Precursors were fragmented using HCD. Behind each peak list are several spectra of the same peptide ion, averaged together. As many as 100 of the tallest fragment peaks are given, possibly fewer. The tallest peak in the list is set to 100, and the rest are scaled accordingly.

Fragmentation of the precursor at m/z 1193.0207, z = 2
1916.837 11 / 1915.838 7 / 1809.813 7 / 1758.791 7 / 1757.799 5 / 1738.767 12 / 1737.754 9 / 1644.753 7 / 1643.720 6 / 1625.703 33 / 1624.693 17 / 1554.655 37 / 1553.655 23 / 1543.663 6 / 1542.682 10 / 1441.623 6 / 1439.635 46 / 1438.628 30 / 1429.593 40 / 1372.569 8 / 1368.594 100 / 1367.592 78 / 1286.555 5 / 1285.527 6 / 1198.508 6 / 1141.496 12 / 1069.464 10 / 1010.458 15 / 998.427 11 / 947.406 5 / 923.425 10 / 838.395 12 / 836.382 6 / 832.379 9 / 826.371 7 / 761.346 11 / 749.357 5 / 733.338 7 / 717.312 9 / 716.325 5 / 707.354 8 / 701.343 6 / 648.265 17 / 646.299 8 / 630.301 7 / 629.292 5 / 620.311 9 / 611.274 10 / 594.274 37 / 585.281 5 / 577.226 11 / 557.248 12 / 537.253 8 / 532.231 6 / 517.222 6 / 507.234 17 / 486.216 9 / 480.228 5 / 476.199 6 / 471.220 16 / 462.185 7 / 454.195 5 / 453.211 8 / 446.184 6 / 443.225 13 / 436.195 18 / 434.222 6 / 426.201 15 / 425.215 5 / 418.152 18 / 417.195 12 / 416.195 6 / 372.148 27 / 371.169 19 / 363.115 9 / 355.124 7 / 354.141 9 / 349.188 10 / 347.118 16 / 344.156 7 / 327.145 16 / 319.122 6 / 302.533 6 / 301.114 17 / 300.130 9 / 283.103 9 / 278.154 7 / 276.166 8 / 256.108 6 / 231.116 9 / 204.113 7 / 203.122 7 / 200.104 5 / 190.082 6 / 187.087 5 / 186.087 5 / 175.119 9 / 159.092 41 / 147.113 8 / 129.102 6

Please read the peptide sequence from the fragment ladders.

From precursor m/z 1193.0207 and charge 2+, the neutral mass comes to 2384.027 Da.

y ladder, read from the C-terminal end, beginning with water plus a proton (19.018):
y1 175.119: +156.101 = R
y2 276.166: +101.047 = T
y? 436.195: +160.029 = possibly C + G
y? 507.234: +71.039 = A
y? 620.311: +113.077 = L/I
y? 749.357: +129.046 = E
y? 836.382: +87.025 = S
y? 923.425: +87.043 = S
y? 1010.458: +87.033 = S
y? 1141.496: +131.038 = M
y? 1367.592: +226.096 = possibly E + P
y? 1438.628: +71.036 = A
y? 1553.655: +115.027 = D
y? 1624.693: +71.038 = A
From the last y ion up to MH+: 760.34 = a stretch that the mass alone does not identify

b ladder (N-terminus first), start = proton (1.007):
b2 231.116: +230.109 = possibly E + T, or M + V
b3 417.195: +186.079 = W
b? 577.226: +160.031 = possibly C + G
b? 648.265: +71.039 = A
b? 761.346: +113.081 = L/I
b? 832.379: +71.033 = A
b? 947.406: +115.027 = D

What the steps support is <gap 230.109>W<gap 160.031>ALADA<gap 226.096>MSSSELA<gap 160.029>TR; they leave the rest open. Leu and Ile weigh the same, so both are written L.

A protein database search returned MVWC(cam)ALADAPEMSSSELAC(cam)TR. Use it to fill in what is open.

230.109: MV, 230.109 by calculation
160.031: C(cam), 160.031 by calculation
226.096: PE, 226.095 by calculation
160.029: C(cam), 160.031 by calculation
Whole peptide: calculated 2384.027 Da, measured 2384.027.

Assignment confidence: 99%
Annotation: 175.119 -> y1+ +R; 276.166 -> y2+ +T; 436.195 -> y3+ +C(cam); 507.234 -> y4+ +A; 620.311 -> y5+ +L; 749.357 -> y6+ +E; 836.382 -> y7+ +S; 923.425 -> y8+ +S; 1010.458 -> y9+ +S; 1141.496 -> y10+ +M; 1367.592 -> y12+ +PE; 1438.628 -> y13+ +A; 1553.655 -> y14+ +D; 1624.693 -> y15+ +A; 231.116 -> b2+ +MV; 417.195 -> b3+ +W; 577.226 -> b4+ +C(cam); 648.265 -> b5+ +A; 761.346 -> b6+ +L; 832.379 -> b7+ +A; 947.406 -> b8+ +D; 1069.464 -> y19-NH3++; 203.122 -> a2+; 416.195 -> int(C(cam)ALA); 418.152 -> int(WC(cam)A); 446.184 -> int(VWC(cam)); 517.222 -> int(VWC(cam)A); 159.092 -> Imm-W; 1368.594 -> y12+ isotope; 1439.635 -> y13+ isotope; 1554.655 -> y14+ isotope; 1625.703 -> y15+ isotope